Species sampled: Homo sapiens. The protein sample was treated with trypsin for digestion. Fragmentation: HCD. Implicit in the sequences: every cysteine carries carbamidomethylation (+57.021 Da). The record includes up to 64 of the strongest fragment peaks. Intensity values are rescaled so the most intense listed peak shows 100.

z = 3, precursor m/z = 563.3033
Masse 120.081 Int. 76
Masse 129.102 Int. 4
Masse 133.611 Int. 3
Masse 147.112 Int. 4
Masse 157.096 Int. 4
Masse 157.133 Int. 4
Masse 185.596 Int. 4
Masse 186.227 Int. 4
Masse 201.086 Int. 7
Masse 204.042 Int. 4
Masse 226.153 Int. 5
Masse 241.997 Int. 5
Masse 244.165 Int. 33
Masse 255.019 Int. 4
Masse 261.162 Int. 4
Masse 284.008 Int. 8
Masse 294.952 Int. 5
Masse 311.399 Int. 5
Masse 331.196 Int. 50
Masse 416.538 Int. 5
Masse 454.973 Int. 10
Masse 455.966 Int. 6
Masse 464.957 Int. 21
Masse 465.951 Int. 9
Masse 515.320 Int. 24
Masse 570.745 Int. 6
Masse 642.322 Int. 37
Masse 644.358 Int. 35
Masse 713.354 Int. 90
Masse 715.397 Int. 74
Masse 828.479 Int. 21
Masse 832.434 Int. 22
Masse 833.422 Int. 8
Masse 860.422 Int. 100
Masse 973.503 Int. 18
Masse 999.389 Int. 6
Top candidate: RQELDAFLAQ[Deamidated]ALSPK - firm
Modified residues: deamidation on Q10; Precursor error: -3.6 ppm; Matched intensity: 80%; Cleavages seen: 9 of 14; Protein: Constitutive coactivator of PPAR-gamma-like protein 1 (FAM120A, Q9NZB2); Organism: Homo sapiens; Order taken from the database: R1-D5, A11-L12
Identified fragments: 860.422 (b7) | 713.354 (b6) | 120.081 (Imm-F) | 715.397 (y7) | 331.196 (y3) | 642.322 (b5) | 644.358 (y6) | 244.165 (y2) | 515.320 (y5) | 828.479 (y8) | 973.503 (b8) | 201.086 (int(AQ[Deamidated])) | 226.153 (y2-H2O) | 157.096 (y3-H2O^2+) | 147.112 (y1) | 129.102 (y1-H2O)